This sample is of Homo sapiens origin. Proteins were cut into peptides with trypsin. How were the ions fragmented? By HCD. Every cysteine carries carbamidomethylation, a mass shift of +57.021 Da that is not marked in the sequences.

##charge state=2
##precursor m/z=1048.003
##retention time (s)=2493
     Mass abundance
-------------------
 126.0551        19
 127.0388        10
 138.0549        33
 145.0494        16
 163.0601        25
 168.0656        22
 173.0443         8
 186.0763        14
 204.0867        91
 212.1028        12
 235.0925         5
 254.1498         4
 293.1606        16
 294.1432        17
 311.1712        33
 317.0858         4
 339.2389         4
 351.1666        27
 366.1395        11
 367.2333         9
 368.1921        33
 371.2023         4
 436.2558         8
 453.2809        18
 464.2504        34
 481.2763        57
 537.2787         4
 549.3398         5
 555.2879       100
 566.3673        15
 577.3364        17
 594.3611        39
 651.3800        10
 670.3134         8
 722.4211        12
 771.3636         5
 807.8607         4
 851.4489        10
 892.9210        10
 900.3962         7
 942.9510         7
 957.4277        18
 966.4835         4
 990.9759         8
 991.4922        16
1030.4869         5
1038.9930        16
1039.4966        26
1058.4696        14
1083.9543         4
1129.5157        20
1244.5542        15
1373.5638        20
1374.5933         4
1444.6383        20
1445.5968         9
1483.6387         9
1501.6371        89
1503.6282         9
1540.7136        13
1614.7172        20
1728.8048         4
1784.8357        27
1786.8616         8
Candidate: NPVGLIGAEN[+0.9840]ATGETDPSHSK
P(correct): 99%
Alternative assignments: none in contention
Modified residues: deamidation on N10; Matched intensity: 71%; Bond coverage: 17 of 20; Taxon: Homo sapiens
Fragment assignments:
- 212.1028: b2
- 254.1498: internal PVG
- 293.1606: b3-H2O
- 294.1432: b3-NH3
- 311.1712: b3
- 351.1666: b4-NH3
- 367.2333: internal PVGL
- 368.1921: b4
- 371.2023: y3
- 453.2809: a5
- 464.2504: b5-NH3
- 481.2763: b5
- 537.2787: y5-H2O
- 555.2879: y5
- 566.3673: a6
- 577.3364: b6-NH3
- 594.3611: b6
- 651.3800: b7
- 670.3134: y6
- 722.4211: b8
- 771.3636: y7
- 807.8607: y16²⁺
- 851.4489: b9
- 892.9210: y18²⁺
- 900.3962: y8
- 957.4277: y9
- 966.4835: b10
- 990.9759: y20²⁺
- 1038.9930: parent-H2O²⁺
- 1039.4966: parent-NH3²⁺
- 1058.4696: y10
- 1129.5157: y11
- 1244.5542: y12
- 1373.5638: y13
- 1444.6383: y14
- 1483.6387: y15-H2O
- 1501.6371: y15
- 1540.7136: b16
- 1614.7172: y16
- 1784.8357: y18